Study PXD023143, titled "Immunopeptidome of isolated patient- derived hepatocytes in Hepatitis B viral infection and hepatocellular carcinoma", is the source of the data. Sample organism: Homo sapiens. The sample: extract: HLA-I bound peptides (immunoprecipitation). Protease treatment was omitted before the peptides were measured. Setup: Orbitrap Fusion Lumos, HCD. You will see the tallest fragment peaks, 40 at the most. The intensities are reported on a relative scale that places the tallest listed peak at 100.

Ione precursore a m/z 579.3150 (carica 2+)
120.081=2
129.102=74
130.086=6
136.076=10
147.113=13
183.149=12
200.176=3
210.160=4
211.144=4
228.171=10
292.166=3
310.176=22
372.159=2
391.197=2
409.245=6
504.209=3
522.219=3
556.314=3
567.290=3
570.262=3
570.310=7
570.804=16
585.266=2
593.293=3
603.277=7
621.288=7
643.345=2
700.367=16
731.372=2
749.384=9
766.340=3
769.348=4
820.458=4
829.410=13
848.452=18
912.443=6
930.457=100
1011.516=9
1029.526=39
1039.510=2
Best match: KVTEGSFVYK
Assignment confidence: 99%
Formula: C54H84N12O16; Precursor mass error: +2.3 ppm; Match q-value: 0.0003; Source protein: Rab GDP dissociation inhibitor beta (GDI2, P50395); Measured neutral mass: 1156.615 Da; Residues the ladder does not order: none
Assigned peaks: 120.081: imm. F; 129.102: y1-H2O; 130.086: y1-NH3; 136.076: imm. Y; 147.113: y1; 200.176: a2; 210.160: b2-H2O; 211.144: b2-NH3; 228.171: b2; 292.166: y2-H2O; 310.176: y2; 391.197: int. GSFV; 409.245: y3; 556.314: y4; 570.310: parent-H2O++; 570.804: parent-NH3++; 643.345: y5; 700.367: y6; 731.372: b7-H2O; 749.384: b7; 820.458: a8; 829.410: y7; 848.452: b8; 912.443: y8-H2O; 930.457: y8; 1011.516: b9; 1029.526: y9